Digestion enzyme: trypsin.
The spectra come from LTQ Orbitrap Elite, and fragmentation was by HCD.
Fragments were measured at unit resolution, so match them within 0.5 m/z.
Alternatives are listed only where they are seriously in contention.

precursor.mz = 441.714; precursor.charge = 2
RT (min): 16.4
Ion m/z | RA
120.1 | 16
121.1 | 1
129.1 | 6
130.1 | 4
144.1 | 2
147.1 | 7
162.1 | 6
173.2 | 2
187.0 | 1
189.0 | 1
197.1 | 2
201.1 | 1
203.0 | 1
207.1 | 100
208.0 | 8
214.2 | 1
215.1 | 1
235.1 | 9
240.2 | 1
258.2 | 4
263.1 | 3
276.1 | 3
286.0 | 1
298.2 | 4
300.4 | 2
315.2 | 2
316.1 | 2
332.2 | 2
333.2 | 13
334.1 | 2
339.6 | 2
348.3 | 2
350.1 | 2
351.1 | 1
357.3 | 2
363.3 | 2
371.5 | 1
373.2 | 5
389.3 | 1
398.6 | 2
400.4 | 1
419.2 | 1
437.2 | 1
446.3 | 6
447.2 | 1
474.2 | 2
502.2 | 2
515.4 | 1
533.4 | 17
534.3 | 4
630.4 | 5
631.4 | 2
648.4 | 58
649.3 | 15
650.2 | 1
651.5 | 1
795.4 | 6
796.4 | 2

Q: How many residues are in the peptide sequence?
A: Residues: 8.

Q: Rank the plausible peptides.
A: SFDSLGEK - 0.99

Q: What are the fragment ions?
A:
mz,ion
120.1,imm(F)
129.1,y1-H2O
147.1,y1
207.1,a2
235.1,b2
276.1,y2
333.2,y3
350.1,b3
446.3,y4
447.2,y4+i
533.4,y5
534.3,y5+i
630.4,y6-H2O
631.4,y6-H2O+i
648.4,y6
649.3,y6+i
795.4,y7
796.4,y7+i

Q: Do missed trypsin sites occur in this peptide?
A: The peptide contains none.

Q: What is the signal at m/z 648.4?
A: The peak at m/z 648.4 belongs to y6, i.e. the last 6 residues (DSLGEK), charge 1+.

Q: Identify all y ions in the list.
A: y1, y2, y3, y4, y5, y6 and y7.

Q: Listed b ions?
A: b2 and b3.